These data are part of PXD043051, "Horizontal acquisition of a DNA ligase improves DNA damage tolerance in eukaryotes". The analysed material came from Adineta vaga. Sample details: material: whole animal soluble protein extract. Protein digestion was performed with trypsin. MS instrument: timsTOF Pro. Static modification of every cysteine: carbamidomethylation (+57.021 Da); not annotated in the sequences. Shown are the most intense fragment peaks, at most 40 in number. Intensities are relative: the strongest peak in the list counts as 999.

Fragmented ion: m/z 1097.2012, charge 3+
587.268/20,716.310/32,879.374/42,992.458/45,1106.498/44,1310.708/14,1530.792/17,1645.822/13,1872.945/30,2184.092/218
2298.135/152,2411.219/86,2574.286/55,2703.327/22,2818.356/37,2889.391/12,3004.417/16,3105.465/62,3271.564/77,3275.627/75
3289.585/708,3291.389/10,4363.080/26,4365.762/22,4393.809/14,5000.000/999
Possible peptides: {"AITDADEYLNPDVNIDGYRPATPEEIEIR": "90%"}
Monoisotopic mass: 3288.5786 Da
Mass error: +1.0 ppm
Matched intensity: 57%
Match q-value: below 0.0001
Neutral mass: 3288.582 Da
Stretches of unproven order: A1-I2, P11-V13, N14-I15, G17-Y18, R19-R29
Peaks accounted for: b6 (587.268); b7 (716.310); b8 (879.374); b9 (992.458); b10 (1106.498); y11 (1310.708); y13 (1530.792); y14 (1645.822); y16 (1872.945); y19 (2184.092); y20 (2298.135); y21 (2411.219); y22 (2574.286); y23 (2703.327); y24 (2818.356); y25 (2889.391); y26 (3004.417); y27 (3105.465); precursor (3289.585)